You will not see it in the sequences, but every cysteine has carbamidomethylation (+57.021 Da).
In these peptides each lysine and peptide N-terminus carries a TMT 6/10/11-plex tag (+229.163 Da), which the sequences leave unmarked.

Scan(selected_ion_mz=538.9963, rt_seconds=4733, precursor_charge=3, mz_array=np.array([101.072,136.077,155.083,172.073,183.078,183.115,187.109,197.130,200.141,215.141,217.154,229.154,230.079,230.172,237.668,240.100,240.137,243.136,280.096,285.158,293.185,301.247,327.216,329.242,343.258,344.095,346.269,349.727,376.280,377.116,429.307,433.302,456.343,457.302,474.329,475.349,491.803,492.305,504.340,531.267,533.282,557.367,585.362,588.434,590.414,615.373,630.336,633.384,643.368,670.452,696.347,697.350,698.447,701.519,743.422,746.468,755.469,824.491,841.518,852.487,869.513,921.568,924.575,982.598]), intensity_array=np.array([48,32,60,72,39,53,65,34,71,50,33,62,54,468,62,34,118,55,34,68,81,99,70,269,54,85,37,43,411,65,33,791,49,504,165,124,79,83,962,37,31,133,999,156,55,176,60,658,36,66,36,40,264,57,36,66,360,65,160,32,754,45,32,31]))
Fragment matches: 101.072 = imm Q | 172.073 = GN internal | 215.141 = IE-CO internal | 217.154 = y2(2+) | 230.172 = whole tag | 243.136 = IE internal | 285.158 = LGN internal | 301.247 = a1 | 329.242 = b1 | 376.280 = y1 | 429.307 = a2 | 433.302 = y2 | 457.302 = b2 | 504.340 = y3 | 557.367 = a3 | 585.362 = b3 | 615.373 = y4-H2O | 633.384 = y4 | 670.452 = a4 | 698.447 = b4 | 746.468 = y5 | 755.469 = b5 | 841.518 = a6 | 852.487 = b6-NH3 | 869.513 = b6 | 982.598 = b7
Ranked matches:
1. VQQLGNIEAGK, 99%
PTMs: only the fixed ones
Molecular formula: C65[13C]8H125N17[15N]2O21
Monoisotopic mass: 1613.9507 Da
Precursor error: +10.2 ppm
Explained intensity: 76%
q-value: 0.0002
From protein: S-layer domain protein (Dhaf_0491, B8FU09)
Taxon: Desulfitobacterium hafniense
Precursor neutral mass: 1613.967 Da

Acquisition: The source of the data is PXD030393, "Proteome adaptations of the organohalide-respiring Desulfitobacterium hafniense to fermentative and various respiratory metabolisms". The sample was sourced from Desulfitobacterium hafniense DCB-2. Conditions of this sample: strain: DCB-2; material: cells; extract: OFF-Gel peptide fraction; fraction: 07. Enzymatic digestion was performed using trypsin. The peptide ions were fragmented by HCD; the mass spectrometer was Orbitrap Fusion Lumos.